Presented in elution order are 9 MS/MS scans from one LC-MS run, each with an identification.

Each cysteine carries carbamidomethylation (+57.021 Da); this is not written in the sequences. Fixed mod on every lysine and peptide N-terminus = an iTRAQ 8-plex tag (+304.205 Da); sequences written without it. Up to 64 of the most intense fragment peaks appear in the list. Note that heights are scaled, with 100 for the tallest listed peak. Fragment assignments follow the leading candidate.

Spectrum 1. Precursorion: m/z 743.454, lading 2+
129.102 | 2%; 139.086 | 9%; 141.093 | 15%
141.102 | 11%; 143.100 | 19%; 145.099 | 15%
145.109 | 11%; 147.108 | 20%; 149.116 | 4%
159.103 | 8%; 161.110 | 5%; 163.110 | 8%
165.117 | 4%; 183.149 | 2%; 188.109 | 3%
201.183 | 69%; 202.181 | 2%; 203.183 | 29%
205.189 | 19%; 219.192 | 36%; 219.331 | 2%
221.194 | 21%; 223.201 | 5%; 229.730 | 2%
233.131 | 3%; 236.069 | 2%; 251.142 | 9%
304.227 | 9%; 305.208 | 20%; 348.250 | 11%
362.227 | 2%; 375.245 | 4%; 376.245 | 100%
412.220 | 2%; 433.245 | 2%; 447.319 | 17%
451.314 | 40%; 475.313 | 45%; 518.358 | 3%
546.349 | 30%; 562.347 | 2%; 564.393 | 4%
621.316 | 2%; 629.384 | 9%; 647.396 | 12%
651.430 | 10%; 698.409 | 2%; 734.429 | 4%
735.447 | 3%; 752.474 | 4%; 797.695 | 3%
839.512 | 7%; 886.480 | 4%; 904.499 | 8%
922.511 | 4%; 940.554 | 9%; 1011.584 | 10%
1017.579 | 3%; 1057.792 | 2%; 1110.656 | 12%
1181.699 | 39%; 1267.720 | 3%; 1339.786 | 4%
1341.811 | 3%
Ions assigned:
* 451.314 = y1 +K
* 564.393 = y2 +L
* 651.430 = y3 +S
* 752.474 = y4 +T
* 839.512 = y5 +S
* 940.554 = y6 +T
* 1011.584 = y7 +A
* 1110.656 = y8 +V
* 376.245 = b1 +A
* 475.313 = b2 +V
* 546.349 = b3 +A
* 647.396 = b4 +T
* 734.429 = b5 +S
* 922.511 = b7 +TS
* 735.447 = y4-NH3
* 629.384 = b4-H2O
* 904.499 = b7-H2O
* 1017.579 = b8-H2O
* 348.250 = a1
* 447.319 = a2
* 518.358 = a3
* 305.208 = cleaved tag
Top candidate: AVATSTSLK [99%]
Bond coverage: 8 of 8

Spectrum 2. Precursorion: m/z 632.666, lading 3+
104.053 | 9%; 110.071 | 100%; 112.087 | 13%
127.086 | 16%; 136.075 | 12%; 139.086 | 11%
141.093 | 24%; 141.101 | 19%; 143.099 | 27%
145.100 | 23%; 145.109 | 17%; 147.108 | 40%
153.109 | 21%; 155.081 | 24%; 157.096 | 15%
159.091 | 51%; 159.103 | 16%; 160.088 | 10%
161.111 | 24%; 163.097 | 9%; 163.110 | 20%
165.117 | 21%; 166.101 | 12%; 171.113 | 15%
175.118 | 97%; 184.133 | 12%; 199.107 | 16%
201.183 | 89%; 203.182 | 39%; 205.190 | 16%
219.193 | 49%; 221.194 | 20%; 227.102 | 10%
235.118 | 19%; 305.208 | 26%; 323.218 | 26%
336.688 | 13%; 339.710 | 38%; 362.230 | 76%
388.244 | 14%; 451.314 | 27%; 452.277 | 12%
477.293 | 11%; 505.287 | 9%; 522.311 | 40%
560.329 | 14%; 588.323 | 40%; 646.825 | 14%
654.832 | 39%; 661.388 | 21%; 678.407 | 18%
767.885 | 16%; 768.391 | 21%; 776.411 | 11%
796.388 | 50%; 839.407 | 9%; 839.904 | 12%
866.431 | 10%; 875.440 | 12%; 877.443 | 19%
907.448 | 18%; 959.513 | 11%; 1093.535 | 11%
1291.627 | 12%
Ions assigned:
* 175.118 = y1 +R
* 522.311 = y4 +PHI
* 678.407 = y5 +R
* 339.710 = y5²⁺
* 654.832 = y10²⁺
* 767.885 = y12²⁺ +PE
* 362.230 = b1 +G
* 588.323 = b3 +PE
* 505.287 = y4-NH3
* 661.388 = y5-NH3
* 776.411 = y6-NH3
* 907.448 = y7-NH3
* 1093.535 = y8-NH3
* 1291.627 = y10-NH3
* 796.388 = b11-NH3²⁺
* 560.329 = a3
* 171.113 = int(PT-CO)
* 199.107 = int(PT)
* 227.102 = int(PE)
* 235.118 = int(PH)
* 104.053 = imm. M
* 110.071 = imm. H
* 112.087 = imm. R-NH3
* 159.091 = imm. W
* 768.391 = y12²⁺ 13C
Top candidate: GPEPTWMDRPHIR [90%]
Bond coverage: 5 of 12

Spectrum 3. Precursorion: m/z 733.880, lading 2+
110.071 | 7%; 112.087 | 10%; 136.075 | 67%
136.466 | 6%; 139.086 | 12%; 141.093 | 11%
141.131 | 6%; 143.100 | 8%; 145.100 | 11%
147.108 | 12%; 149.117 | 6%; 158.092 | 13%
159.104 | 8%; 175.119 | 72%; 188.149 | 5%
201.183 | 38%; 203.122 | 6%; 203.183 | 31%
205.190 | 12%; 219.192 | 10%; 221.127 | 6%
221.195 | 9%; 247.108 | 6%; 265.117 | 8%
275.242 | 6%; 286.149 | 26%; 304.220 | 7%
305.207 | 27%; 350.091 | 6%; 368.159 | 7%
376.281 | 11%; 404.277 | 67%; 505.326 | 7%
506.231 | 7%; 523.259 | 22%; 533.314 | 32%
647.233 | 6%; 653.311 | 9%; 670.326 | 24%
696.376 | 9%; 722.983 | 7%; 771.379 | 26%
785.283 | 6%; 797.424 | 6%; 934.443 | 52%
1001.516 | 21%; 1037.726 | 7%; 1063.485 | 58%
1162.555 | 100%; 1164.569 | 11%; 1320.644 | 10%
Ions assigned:
* 175.119 = y1 +R
* 523.259 = y4 +GYQ
* 670.326 = y5 +F
* 771.379 = y6 +T
* 934.443 = y7 +Y
* 1063.485 = y8 +E
* 404.277 = b1 +V
* 533.314 = b2 +E
* 696.376 = b3 +Y
* 797.424 = b4 +T
* 1001.516 = b6 +FG
* 1164.569 = b7 +Y
* 158.092 = y1-NH3
* 286.149 = y2-NH3
* 506.231 = y4-NH3
* 653.311 = y5-NH3
* 376.281 = a1
* 505.326 = a2
* 247.108 = int(YT-H2O)
* 265.117 = int(YT)
* 368.159 = int(FGY)
* 112.087 = imm. R-NH3
* 136.075 = imm. Y
Top candidate: VEYTFGYQR [99%]
Bond coverage: 8 of 8

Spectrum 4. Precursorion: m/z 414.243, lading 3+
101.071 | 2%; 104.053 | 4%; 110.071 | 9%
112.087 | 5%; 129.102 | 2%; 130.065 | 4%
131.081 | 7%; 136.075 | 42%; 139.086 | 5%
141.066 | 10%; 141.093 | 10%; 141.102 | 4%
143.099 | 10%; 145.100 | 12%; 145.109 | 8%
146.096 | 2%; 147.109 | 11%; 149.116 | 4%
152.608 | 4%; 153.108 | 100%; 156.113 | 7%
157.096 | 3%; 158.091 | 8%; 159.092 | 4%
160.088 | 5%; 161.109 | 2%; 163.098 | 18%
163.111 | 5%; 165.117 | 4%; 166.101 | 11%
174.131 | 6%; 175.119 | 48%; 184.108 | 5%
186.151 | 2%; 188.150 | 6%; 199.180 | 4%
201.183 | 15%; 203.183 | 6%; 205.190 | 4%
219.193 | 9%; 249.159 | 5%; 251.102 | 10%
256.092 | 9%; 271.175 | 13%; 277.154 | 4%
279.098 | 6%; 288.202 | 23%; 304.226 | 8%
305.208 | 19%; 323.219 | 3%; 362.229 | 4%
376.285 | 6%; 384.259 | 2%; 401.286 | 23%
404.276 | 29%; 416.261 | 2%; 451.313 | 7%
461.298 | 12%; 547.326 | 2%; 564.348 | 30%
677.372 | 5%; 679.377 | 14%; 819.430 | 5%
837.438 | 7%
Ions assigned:
* 175.119 = y1 +R
* 288.202 = y2 +L
* 401.286 = y3 +L
* 564.348 = y4 +Y
* 679.377 = y5 +D
* 837.438 = y7 +GT
* 404.276 = b1 +V
* 461.298 = b2 +G
* 677.372 = b4 +TD
* 158.091 = y1-NH3
* 271.175 = y2-NH3
* 384.259 = y3-NH3
* 547.326 = y4-NH3
* 819.430 = y7-H2O
* 376.285 = a1
* 249.159 = int(YL-CO)
* 251.102 = int(DY-CO)
* 277.154 = int(YL)
* 279.098 = int(DY)
* 112.087 = imm. R-NH3
* 136.075 = imm. Y
Top candidate: VGTDYLLR [99%]
Bond coverage: 7 of 7

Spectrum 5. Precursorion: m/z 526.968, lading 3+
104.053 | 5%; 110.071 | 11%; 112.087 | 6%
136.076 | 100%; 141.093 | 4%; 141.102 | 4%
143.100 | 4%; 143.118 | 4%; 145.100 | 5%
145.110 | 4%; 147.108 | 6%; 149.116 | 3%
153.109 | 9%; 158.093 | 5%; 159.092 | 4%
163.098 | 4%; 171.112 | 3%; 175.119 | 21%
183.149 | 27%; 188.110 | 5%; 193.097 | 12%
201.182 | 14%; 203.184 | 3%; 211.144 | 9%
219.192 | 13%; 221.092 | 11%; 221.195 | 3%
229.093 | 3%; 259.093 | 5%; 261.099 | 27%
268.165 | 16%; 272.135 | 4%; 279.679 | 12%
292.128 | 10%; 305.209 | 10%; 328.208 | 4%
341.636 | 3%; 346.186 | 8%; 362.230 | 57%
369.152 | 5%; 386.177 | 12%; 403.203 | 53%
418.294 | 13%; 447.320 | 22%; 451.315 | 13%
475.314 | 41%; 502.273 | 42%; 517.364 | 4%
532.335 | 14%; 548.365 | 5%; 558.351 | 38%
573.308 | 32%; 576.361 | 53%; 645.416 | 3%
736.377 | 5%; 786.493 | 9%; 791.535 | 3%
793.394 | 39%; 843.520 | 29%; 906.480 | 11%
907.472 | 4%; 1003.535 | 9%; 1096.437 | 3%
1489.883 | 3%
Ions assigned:
* 175.119 = y1 +R
* 346.186 = y3 +GN
* 403.203 = y4 +G
* 502.273 = y5 +V
* 573.308 = y6 +A
* 736.377 = y7 +Y
* 793.394 = y8 +G
* 906.480 = y9 +L
* 1003.535 = y10 +P
* 362.230 = b1 +G
* 475.314 = b2 +I
* 576.361 = b3 +T
* 786.493 = b5 +PL
* 843.520 = b6 +G
* 158.093 = y1-NH3
* 272.135 = y2-NH3
* 386.177 = y4-NH3
* 558.351 = b3-H2O
* 447.320 = a2
* 548.365 = a3
* 143.118 = int(LG-CO)
* 171.112 = int(LG)
* 183.149 = int(PL-CO)
* 193.097 = int(GY-CO)
* 211.144 = int(PL)
* 221.092 = int(GY)
* 229.093 = int(GGN)
* 268.165 = int(PLG)
* 292.128 = int(GYA)
* 112.087 = imm. R-NH3
* 136.076 = imm. Y
* 305.209 = cleaved tag
Top candidate: GITPLGYAVGGNR [99%]
Bond coverage: 11 of 12

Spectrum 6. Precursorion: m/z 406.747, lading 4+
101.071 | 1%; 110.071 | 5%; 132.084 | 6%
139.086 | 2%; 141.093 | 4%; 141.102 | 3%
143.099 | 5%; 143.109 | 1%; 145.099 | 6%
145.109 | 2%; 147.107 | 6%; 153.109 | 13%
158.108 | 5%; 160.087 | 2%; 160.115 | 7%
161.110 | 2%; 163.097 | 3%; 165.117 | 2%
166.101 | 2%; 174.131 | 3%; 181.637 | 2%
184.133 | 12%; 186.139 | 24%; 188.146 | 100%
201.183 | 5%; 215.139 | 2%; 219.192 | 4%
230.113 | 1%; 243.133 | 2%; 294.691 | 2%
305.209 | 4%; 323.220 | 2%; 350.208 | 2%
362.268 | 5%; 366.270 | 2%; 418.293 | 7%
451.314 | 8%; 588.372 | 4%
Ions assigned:
* 451.314 = y1 +K
* 588.372 = y2 +H
* 294.691 = y2²⁺
* 418.293 = b1 +I
* 350.208 = y3-NH3²⁺
* 101.071 = imm. Q
* 110.071 = imm. H
Top candidate: ILEFTQHK [90%]
Bond coverage: 3 of 7

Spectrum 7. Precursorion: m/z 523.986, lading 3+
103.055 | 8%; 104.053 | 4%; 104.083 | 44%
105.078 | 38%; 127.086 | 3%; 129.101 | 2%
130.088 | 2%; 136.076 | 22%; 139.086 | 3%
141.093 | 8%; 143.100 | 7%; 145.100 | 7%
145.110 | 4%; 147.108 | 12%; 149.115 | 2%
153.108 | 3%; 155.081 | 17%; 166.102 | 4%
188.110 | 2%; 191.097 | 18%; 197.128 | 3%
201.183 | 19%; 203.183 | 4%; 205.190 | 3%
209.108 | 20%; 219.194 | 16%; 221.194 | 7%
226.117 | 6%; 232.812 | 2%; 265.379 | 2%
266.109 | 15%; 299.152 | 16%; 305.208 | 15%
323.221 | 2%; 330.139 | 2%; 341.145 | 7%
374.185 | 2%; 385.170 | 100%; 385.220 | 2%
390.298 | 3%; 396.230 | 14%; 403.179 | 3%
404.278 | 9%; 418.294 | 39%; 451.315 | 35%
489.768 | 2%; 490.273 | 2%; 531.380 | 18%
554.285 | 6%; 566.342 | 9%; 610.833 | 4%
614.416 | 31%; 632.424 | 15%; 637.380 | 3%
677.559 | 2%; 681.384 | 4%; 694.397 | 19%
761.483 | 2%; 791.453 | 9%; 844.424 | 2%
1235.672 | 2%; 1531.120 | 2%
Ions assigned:
* 451.315 = y1 +K
* 566.342 = y2 +D
* 637.380 = y3 +A
* 694.397 = y4 +G
* 791.453 = y5 +P
* 396.230 = y5²⁺
* 418.294 = b1 +I
* 531.380 = b2 +L
* 632.424 = b3 +T
* 614.416 = b3-H2O
* 761.483 = b4-H2O
* 390.298 = a1
* 226.117 = int(PGA)
* 341.145 = int(PGAD)
* 305.208 = cleaved tag
Top candidate: ILTFPGADK [99%]
Bond coverage: 8 of 8

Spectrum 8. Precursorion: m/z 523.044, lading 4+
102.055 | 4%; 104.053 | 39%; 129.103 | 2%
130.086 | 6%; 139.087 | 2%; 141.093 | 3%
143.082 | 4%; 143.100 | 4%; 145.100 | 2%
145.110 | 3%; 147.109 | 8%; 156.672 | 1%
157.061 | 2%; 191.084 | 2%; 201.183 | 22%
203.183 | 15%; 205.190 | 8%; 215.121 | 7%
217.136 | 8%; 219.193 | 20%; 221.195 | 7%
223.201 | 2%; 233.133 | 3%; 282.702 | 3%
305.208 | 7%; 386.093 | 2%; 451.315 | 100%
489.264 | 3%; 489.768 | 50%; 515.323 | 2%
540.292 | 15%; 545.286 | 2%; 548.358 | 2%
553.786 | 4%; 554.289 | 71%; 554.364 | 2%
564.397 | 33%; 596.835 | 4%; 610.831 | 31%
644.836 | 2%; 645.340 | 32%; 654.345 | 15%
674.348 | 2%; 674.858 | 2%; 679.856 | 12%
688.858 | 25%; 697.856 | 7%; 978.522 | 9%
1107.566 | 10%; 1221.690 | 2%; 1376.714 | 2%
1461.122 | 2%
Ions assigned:
* 451.315 = y1 +K
* 564.397 = y2 +I
* 282.702 = y2²⁺
* 978.522 = b6
* 489.768 = b6²⁺
* 1107.566 = b7 +E
* 554.289 = b7²⁺
* 610.831 = b8²⁺ +L
* 654.345 = b9²⁺ +S
* 697.856 = b10²⁺ +S
* 515.323 = b2-NH3
* 545.286 = b7-H2O²⁺
* 645.340 = b9-H2O²⁺
* 1376.714 = b10-H2O
* 688.858 = b10-H2O²⁺
* 102.055 = imm. E
* 104.053 = imm. M
* 305.208 = cleaved tag
Top candidate: ARPFSDELSSMIK [99%]
Bond coverage: 7 of 12

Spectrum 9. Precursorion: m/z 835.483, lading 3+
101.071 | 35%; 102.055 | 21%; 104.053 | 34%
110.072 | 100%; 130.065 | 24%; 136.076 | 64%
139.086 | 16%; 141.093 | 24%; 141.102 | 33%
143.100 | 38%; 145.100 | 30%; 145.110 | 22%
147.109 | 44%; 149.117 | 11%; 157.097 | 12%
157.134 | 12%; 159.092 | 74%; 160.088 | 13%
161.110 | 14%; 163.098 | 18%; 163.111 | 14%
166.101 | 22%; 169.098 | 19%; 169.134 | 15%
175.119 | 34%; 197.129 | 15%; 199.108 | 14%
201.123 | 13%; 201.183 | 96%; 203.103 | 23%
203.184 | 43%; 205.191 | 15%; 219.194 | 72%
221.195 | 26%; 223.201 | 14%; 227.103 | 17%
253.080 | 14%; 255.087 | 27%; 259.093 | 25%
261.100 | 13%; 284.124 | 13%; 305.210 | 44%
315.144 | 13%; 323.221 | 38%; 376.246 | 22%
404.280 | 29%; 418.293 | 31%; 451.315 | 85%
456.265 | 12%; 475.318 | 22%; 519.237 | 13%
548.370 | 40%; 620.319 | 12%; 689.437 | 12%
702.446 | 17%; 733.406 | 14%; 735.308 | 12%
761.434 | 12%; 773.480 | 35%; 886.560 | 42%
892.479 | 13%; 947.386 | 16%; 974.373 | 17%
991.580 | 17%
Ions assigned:
* 451.315 = y1 +K
* 991.580 = y7
* 404.280 = b1 +V
* 475.318 = b2 +A
* 702.446 = b4 +IN
* 773.480 = b5 +A
* 886.560 = b6 +I
* 101.071 = imm. Q
* 102.055 = imm. E
* 159.092 = imm. W
* 305.210 = cleaved tag
Top candidate: VAINAIWQLAEPADGTVK [90%]
Bond coverage: 7 of 17

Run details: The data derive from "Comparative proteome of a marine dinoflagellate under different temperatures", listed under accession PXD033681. Sample from Prorocentrum donghaiense. The sample: material: cells; medium: K medium in filtered seawater (30 psu); itraq mix: 19, 22, 25 and 28 °C, two biological replicates each. Digestion enzyme: trypsin. Data were collected with HCD fragmentation on Q Exactive.